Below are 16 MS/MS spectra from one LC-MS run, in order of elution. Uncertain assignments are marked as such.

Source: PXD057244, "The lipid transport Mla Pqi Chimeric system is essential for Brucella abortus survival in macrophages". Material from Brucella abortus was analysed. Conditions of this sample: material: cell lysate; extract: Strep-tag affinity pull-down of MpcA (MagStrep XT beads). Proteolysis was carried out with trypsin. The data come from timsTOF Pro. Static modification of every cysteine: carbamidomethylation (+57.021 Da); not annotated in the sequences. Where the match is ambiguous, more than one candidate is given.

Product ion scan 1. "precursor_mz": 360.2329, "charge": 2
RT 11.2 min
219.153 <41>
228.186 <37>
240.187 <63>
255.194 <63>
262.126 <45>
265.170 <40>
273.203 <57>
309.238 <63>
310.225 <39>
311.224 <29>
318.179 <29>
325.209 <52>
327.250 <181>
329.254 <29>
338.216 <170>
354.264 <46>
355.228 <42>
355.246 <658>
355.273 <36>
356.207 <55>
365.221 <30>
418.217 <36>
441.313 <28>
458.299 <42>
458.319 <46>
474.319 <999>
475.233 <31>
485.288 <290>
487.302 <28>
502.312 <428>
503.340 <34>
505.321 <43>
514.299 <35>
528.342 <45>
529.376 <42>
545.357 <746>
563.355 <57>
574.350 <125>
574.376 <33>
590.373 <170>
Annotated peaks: no ion series assigned
Leading candidate: unidentified

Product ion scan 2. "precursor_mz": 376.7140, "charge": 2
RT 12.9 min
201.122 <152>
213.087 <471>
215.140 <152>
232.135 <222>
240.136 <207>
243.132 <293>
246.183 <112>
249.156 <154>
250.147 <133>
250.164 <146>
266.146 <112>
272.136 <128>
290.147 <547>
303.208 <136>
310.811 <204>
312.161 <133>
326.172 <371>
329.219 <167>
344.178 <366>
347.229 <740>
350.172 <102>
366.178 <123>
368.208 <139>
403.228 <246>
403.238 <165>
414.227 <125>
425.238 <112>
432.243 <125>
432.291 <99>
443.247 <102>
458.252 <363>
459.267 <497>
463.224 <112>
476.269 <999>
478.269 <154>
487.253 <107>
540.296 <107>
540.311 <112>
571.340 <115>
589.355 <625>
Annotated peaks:
| m/z | ion |
|---|---|
| 487.25 | y5 |
Leading candidate: HKGGPTR
Certainty: 0.35

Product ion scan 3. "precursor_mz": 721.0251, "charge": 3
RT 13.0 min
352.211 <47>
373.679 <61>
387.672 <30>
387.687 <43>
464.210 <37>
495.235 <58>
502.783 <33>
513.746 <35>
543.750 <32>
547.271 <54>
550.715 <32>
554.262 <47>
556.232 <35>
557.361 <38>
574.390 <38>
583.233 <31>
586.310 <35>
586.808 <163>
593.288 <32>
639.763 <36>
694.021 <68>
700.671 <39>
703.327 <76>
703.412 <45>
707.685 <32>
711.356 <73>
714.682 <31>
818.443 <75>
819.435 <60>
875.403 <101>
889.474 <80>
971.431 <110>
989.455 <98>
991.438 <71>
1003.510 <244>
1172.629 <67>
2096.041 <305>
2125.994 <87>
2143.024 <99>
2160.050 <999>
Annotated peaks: no ion series assigned
Leading candidate: not identified

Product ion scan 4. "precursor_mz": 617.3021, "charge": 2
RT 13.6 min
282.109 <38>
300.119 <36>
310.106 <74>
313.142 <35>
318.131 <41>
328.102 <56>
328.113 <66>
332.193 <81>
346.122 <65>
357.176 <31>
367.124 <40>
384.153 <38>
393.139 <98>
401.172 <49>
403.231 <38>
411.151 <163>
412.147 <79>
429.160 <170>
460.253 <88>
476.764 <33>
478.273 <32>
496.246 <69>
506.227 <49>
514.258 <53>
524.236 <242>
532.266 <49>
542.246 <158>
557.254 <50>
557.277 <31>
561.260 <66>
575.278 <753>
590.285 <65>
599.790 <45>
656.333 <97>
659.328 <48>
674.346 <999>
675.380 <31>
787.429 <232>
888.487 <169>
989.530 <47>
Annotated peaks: no ion series assigned
Leading candidate: unassigned
A peptide near this m/z would explain some peaks: ENTTIVDGAGQK (2+), giving y3 332.19, y4 403.23, y5 460.25, y6 575.28, y7 674.35, y8 787.43, y10 989.53

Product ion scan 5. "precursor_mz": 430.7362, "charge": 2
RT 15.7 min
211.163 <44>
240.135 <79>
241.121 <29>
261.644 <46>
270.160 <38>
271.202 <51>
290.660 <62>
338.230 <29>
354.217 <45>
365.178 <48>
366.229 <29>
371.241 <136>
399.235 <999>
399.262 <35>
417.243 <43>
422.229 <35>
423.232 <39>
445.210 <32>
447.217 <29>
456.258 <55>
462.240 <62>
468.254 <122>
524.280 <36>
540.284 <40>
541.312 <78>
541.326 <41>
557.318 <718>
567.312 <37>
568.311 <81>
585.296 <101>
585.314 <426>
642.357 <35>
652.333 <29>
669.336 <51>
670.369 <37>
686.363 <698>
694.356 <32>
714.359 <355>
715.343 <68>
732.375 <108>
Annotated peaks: no ion series assigned
Leading candidate: no peptide assigned

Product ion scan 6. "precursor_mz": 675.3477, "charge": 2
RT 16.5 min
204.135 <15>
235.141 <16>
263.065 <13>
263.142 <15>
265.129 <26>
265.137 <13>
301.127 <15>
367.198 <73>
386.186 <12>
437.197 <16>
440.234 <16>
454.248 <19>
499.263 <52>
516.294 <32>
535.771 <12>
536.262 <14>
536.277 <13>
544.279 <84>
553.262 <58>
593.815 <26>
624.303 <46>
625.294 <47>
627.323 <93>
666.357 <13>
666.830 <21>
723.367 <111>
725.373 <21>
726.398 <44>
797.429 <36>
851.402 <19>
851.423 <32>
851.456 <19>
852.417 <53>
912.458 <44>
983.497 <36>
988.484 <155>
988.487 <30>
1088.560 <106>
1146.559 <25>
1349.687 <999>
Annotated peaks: no ion series assigned
Leading candidate: no reliable match
A peptide near this m/z would explain some peaks: YVVHQVANAYGK (2+), giving y2 204.14, y3 367.20, b4 499.26, b5 627.32, b6 726.40, b7 797.43

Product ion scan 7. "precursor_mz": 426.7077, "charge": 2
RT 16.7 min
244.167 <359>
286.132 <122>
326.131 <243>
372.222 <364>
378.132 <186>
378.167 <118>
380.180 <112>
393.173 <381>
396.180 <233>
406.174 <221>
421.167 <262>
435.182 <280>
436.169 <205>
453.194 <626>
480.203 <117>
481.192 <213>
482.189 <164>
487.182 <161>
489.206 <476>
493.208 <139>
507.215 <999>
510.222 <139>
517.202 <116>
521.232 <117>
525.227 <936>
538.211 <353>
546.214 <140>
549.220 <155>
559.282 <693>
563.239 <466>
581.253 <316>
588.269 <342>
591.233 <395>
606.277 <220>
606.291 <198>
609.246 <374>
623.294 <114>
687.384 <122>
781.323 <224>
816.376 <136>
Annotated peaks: no ion series assigned
Leading candidate: no peptide assigned

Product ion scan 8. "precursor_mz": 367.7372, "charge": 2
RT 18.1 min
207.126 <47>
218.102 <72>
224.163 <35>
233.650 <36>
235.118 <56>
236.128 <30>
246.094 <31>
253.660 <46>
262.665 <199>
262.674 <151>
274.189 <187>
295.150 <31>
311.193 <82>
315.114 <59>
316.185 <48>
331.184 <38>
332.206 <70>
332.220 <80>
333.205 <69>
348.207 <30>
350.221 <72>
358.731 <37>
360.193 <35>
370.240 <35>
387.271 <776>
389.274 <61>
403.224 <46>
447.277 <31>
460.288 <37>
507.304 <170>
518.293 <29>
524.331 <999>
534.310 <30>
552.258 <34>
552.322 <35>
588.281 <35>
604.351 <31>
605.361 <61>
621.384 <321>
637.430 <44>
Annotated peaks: no ion series assigned
Leading candidate: no confident match

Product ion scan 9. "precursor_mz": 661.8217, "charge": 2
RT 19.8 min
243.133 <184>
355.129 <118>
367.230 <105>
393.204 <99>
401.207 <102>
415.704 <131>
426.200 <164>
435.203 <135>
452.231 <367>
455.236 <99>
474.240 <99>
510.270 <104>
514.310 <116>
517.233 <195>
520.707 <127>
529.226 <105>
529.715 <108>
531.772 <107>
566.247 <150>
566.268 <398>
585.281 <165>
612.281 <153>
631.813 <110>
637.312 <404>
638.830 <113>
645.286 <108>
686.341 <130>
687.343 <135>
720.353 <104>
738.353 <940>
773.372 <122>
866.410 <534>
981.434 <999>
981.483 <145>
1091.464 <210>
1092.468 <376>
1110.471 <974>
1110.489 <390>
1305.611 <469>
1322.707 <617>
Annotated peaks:
| m/z | ion |
|---|---|
| 612.28 | y10++ |
| 981.43 | y8 |
| 1092.47 | y9-H2O |
| 1110.49 | y9 |
Leading candidate: VLEM(+15.99)PYGQVDR
Certainty: 0.45

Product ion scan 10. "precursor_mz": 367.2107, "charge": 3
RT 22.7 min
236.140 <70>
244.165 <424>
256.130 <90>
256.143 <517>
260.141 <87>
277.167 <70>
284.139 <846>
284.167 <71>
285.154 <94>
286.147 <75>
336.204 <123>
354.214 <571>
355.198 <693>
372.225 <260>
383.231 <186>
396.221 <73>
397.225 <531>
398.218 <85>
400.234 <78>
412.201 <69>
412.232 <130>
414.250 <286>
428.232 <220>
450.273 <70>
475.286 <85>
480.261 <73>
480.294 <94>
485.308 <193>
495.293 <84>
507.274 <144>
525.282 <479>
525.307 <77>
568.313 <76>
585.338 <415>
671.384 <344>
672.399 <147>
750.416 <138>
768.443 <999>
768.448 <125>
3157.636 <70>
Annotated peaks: no ion series assigned
Leading candidate: none found
A peptide near this m/z would explain some peaks: AMKPWIQPK (3+), giving y2 244.17, y3 372.23, b4 428.23, y4 485.31, y5 671.38, y6 768.44

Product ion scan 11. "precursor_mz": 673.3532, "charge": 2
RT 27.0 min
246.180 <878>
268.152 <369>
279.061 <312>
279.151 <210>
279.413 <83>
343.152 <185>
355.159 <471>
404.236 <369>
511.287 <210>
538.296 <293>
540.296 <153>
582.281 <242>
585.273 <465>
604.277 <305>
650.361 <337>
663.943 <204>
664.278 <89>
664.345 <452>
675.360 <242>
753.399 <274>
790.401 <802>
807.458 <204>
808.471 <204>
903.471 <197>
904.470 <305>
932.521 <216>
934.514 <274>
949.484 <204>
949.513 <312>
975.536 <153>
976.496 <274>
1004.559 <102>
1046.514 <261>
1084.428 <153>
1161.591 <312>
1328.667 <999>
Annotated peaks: no ion series assigned
Leading candidate: no confident match

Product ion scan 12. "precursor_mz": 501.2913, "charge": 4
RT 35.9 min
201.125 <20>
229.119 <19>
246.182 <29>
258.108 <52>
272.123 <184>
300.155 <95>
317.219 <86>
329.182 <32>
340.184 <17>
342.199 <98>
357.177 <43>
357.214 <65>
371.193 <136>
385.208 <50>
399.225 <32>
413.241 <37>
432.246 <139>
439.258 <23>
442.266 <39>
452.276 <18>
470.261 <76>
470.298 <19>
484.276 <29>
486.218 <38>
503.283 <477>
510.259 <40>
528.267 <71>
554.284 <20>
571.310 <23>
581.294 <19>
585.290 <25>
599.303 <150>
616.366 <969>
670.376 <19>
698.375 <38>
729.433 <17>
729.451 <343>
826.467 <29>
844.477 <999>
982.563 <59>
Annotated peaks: no ion series assigned
Leading candidate: no confident match
A peptide near this m/z would explain some peaks: GVDILADAVK (2+), giving y2 246.18, b3 272.12, y3 317.22, b4 385.21, y4 432.25, y5 503.28, y6 616.37, y7 729.45, y8 844.48

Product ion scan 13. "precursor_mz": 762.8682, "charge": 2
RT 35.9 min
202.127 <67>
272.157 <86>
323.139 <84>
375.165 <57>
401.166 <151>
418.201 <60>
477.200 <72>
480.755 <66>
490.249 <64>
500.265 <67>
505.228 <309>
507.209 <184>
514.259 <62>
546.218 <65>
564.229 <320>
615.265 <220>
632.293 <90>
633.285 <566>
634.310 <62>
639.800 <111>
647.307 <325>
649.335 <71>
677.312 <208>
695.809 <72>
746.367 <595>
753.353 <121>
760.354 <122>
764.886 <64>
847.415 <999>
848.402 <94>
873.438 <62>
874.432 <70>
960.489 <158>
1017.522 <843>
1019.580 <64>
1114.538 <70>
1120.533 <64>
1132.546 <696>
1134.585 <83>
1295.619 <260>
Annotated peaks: no ion series assigned
Leading candidate: no confident match
A peptide near this m/z would explain some peaks: DLYDGLTIQDADGK (2+), giving y5 505.23, b4 507.21, b5 564.23, y6 633.29, b6 677.31, y7 746.37, y8 847.42, y10 1017.52, y11 1132.55, y12 1295.62

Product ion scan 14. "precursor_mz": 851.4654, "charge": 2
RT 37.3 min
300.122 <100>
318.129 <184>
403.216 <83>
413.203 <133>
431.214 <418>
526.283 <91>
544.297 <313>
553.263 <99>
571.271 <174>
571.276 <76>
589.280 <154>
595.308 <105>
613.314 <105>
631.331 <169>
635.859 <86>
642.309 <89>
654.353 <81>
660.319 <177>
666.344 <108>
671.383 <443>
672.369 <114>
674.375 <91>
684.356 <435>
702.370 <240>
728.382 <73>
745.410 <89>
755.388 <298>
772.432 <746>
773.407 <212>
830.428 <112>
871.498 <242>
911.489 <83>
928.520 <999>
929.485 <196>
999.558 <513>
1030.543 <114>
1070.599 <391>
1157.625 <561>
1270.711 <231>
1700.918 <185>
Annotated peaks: no ion series assigned
Leading candidate: no confident match
A peptide near this m/z would explain some peaks: TSEILSAAGVTPTALNR (2+), giving b3 318.13, b4 431.21, b5 544.30, b6 631.33, y6 671.38, b7 702.37, y7 772.43, b8 773.41, b9 830.43, y8 871.50, y9 928.52, y10 999.56, b11 1030.54, y11 1070.60, y12 1157.63, y13 1270.71

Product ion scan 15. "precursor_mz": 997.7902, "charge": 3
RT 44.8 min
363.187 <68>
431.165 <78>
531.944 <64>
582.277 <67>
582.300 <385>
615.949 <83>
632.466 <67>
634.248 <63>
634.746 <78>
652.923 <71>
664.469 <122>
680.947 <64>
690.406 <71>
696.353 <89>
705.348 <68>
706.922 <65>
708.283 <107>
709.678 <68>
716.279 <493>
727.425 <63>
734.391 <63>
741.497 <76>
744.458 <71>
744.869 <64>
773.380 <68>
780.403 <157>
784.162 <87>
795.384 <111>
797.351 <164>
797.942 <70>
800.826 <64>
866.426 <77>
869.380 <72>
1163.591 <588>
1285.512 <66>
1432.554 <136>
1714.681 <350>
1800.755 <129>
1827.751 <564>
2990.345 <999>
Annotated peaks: no ion series assigned
Leading candidate: no reliable match
A peptide near this m/z would explain some peaks: SHCIAEVENDEM(+15.99)PADLPSLAADFVESK (3+), giving y3 363.19, y7 795.38, y8 866.43, y11 1163.59, b16 1827.75

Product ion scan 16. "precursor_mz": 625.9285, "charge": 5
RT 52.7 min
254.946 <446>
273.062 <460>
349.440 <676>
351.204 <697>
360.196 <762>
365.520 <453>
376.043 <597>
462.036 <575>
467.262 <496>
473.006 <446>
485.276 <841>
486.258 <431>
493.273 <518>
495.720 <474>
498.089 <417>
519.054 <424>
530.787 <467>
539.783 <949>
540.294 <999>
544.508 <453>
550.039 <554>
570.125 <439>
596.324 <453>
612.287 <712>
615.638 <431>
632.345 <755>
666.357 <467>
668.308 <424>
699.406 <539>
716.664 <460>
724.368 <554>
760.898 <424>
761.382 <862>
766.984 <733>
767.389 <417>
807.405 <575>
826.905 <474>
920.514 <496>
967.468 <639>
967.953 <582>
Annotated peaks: no ion series assigned
Leading candidate: none found